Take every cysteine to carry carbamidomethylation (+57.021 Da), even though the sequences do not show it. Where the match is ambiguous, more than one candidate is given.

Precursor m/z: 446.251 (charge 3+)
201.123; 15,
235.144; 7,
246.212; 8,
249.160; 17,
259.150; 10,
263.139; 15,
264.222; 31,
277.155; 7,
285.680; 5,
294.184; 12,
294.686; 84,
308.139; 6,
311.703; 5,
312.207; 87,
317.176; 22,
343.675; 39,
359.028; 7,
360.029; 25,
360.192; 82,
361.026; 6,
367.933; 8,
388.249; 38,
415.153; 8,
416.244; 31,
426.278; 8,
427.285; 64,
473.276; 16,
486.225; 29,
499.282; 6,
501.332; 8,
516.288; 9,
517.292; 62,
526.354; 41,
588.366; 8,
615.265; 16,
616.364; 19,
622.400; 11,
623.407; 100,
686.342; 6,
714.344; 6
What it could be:
- SIK[Label:2H(4)]S[Phospho]DVPVYLK[Label:2H(4)] [0.80]
- S[Phospho]IK[Label:2H(4)]SDVPVYLK[Label:2H(4)] [0.15]
Organism: Homo sapiens
Annotation for the leading candidate: y5+ = 623.407, y5++ = 312.207, int. PVY = 360.192, y3+ = 427.285, b5-H3PO4+ = 517.292, y4+ = 526.354, y2+ = 264.222, b6-H3PO4+ = 616.364, int. YL-CO = 249.160, b5+ = 615.265, int. PVYL = 473.276, int. VY = 263.139, b2+ = 201.123, b5-H3PO4++ = 259.150, y2-H2O+ = 246.212, int. K[Label:2H(4)]S[Phospho]D = 415.153, int. VY-CO = 235.144, int. YL = 277.155, a6+ = 686.342, b5++ = 308.139, b6+ = 714.344

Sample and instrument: The sample originates from Homo sapiens. The sample: strain: Jurkat (CD22BBz CAR clone) co-incubated with NALM6; material: cells; time: 15 min co-incubation; extract: phosphopeptides (TiO2 and Fe-NTA enrichment); fraction: high pH fraction 5. The digestion used trypsin. Precursors were fragmented using HCD; instrument: Q Exactive HF-X.